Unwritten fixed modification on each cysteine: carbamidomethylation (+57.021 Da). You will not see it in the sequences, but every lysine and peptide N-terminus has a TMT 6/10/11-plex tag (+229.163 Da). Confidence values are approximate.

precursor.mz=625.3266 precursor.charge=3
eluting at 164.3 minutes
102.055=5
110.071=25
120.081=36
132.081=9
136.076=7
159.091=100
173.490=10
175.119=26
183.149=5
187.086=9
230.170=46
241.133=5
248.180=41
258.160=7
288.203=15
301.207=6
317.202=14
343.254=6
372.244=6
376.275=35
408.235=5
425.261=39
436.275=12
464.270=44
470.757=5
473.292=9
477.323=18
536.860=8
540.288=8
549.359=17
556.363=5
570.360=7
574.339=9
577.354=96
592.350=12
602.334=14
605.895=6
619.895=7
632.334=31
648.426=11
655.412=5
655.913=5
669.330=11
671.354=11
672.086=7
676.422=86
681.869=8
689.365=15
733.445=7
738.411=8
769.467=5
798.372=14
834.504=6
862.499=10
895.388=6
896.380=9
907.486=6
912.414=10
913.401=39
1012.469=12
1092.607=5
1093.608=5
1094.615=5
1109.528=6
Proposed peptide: SFLVWVN[Deamidated]EEDHLR (99%)
PTMs: deamidation on N7 | Formula: C83[13C]4H129N20[15N]O25 | Monoisotopic mass: 1872.9573 Da | Precursor mass error: +0.4 ppm | Explained intensity: 64% | Backbone bonds with an ion: 12 of 12 | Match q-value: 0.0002 | Species: Sus scrofa | Measured neutral mass: 1872.958 Da
Labelled peaks:
102.055=5 immonium E
110.071=25 immonium H
120.081=36 immonium F
132.081=9 unassigned
136.076=7 unassigned
159.091=100 immonium W
173.490=10 unassigned
175.119=26 y1
183.149=5 unassigned
187.086=9 unassigned
230.170=46 cleaved tag
241.133=5 unassigned
248.180=41 unassigned
258.160=7 unassigned
288.203=15 y2
301.207=6 unassigned
317.202=14 b1
343.254=6 unassigned
372.244=6 unassigned
376.275=35 unassigned
408.235=5 y3-NH3
425.261=39 y3
436.275=12 a2
464.270=44 b2
470.757=5 unassigned
473.292=9 unassigned
477.323=18 unassigned
536.860=8 unassigned
540.288=8 y4
549.359=17 a3
556.363=5 unassigned
570.360=7 unassigned
574.339=9 unassigned
577.354=96 b3
592.350=12 unassigned
602.334=14 unassigned
605.895=6 unassigned
619.895=7 unassigned
632.334=31 unassigned
648.426=11 a4
655.412=5 unassigned
655.913=5 unassigned
669.330=11 y5
671.354=11 unassigned
672.086=7 unassigned
676.422=86 b4
681.869=8 unassigned
689.365=15 unassigned
733.445=7 unassigned
738.411=8 unassigned
769.467=5 unassigned
798.372=14 y6
834.504=6 a5
862.499=10 b5
895.388=6 y7-H2O
896.380=9 y7-NH3
907.486=6 unassigned
912.414=10 unassigned
913.401=39 y7
1012.469=12 y8
1092.607=5 unassigned
1093.608=5 unassigned
1094.615=5 unassigned
1109.528=6 unassigned

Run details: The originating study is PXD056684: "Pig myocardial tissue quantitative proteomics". The sample was prepared from Sus scrofa domesticus. The digestion used trypsin. For these measurements the instrument was Orbitrap Fusion and fragmentation was done by HCD.